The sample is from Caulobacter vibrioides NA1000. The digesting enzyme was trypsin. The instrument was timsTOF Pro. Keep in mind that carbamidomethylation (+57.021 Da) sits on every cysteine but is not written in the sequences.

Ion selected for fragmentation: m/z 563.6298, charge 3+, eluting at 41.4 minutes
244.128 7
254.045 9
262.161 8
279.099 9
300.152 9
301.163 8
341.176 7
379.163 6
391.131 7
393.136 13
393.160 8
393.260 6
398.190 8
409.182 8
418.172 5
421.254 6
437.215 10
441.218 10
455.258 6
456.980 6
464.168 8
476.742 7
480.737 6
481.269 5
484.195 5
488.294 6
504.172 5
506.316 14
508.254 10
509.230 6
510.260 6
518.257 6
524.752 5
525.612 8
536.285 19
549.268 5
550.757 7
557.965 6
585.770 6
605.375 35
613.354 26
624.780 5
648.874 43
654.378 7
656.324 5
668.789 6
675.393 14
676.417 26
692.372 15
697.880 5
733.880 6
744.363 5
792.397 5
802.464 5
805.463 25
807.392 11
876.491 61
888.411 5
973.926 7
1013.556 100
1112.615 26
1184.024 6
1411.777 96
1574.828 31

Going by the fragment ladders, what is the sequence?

Precursor neutral mass is 1687.868 Da (m/z 563.6298, charge state 3+).

y fragments, read from the C-terminus, starting with one water and one proton (19.018):
y(n) 506.316: +487.298 = an open gap
y(n) 605.375: +99.059 = V
y(n) 676.417: +71.042 = A
y(n) 805.463: +129.046 = E
y(n) 876.491: +71.028 = A
y(n) 1013.556: +137.065 = H
y(n) 1112.615: +99.059 = V
y(n) 1411.777: +299.162 = possibly L/I + W (order not shown)
y(n) 1574.828: +163.051 = Y
MH+ exceeds the last y ion by 114.05, corresponding to maybe N, or G + G

b ladder (N-terminus first), start = proton (1.007):
b(n) 393.136: +392.129 = an open gap
b(n) 464.168: +71.032 = A

Given the precursor mass, the b ion at 393.136 and the y ion at 1411.777 break bonds that are 115.03 apart: D
Given the precursor mass, the b ion at 464.168 and the y ion at 1112.615 break bonds that are 113.10 apart: L/I

Putting the steps together: <gap 114.05>YDALVHAEAV<gap 487.298>. This is not a full sequence. Leu and Ile weigh the same, so both are written L.

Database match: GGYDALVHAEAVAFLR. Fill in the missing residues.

GG weighs 114.043, for the gap of 114.05.
AFLR weighs 487.291, for the gap of 487.298.
Its calculated mass is 1687.868 Da, and the precursor gives 1687.868.

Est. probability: 0.99
Peak annotations: 1013.556 = y9+, 1411.777 = y13+, 876.491 = y8+, 648.874 = y12++, 605.375 = y5+, 1574.828 = y14+, 613.354 = y11++, 676.417 = y6+, 1112.615 = y10+, 805.463 = y7+, 506.316 = y4+, 393.136 = b4+, 437.215 = internal VHAE, 279.099 = internal YD, 464.168 = b5+, 409.182 = internal HAEA, 398.190 = b8-H2O++, 525.612 = y14+++, 557.965 = prec-NH3+++, 488.294 = y4-H2O+, 421.254 = internal ALVH, 697.880 = y13-NH3++